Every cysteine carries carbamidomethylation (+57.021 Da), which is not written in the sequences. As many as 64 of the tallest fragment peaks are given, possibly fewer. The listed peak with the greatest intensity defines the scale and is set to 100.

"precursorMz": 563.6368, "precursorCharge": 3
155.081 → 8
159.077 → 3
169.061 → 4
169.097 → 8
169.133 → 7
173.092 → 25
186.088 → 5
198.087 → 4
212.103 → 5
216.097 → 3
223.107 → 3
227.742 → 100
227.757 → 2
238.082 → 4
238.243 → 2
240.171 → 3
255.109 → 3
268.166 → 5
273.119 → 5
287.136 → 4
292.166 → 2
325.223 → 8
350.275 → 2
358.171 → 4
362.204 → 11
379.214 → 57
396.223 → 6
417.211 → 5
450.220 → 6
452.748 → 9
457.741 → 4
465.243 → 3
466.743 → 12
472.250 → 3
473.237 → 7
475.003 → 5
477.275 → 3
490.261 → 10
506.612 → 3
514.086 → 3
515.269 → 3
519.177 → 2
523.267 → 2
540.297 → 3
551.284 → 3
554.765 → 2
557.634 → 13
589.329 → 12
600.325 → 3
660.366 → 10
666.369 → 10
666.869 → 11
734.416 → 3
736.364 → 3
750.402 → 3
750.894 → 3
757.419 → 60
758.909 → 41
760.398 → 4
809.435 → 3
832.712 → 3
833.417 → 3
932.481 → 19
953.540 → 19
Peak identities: y3 +SQK at 362.204; y4 +Q at 490.261; y5 +V at 589.329; y6 +A at 660.366; y7 +P at 757.419; y7^2 at 379.214; y9 +PV at 953.540; y9^2 at 477.275; y12^2 +SYK at 666.369; y14^2 +GQ at 758.909; y15^2 +T at 809.435; b2 +AT at 173.092; b4 +GQ at 358.171; b7 +SYK at 736.364; b8 +P at 833.417; b8^2 at 417.211; b9 +V at 932.481; b9^2 at 466.743; b10^2 +P at 515.269; b12^2 +AV at 600.325; y4-H2O at 472.250; y4-NH3 at 473.237; y14-NH3^2 at 750.402; b2-H2O at 155.081; b3-H2O at 212.103; b9-H2O^2 at 457.741; parent-H2O^3 at 557.634; int TG at 159.077; int PA at 169.097; int GQ at 186.088; int QS-H2O at 198.087; int QS at 216.097; int GQS-H2O at 255.109; int VPA at 268.166; int GQS at 273.119; int TGQ at 287.136; int YK at 292.166; int KPV at 325.223; int PAVQ at 396.223; y12^2 iso1 at 666.869
Interpretation: ATGQSYKPVPAVQSQK
Estimated probability: 99%
Intensity explained: 70%
Bond coverage: 10 of 15
Precursor neutral mass: 1687.889 Da
Order not fixed by the main ion series: G3-Q4, S5-K7, S14-K16

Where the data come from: The digesting enzyme was trypsin. Precursors were fragmented using HCD.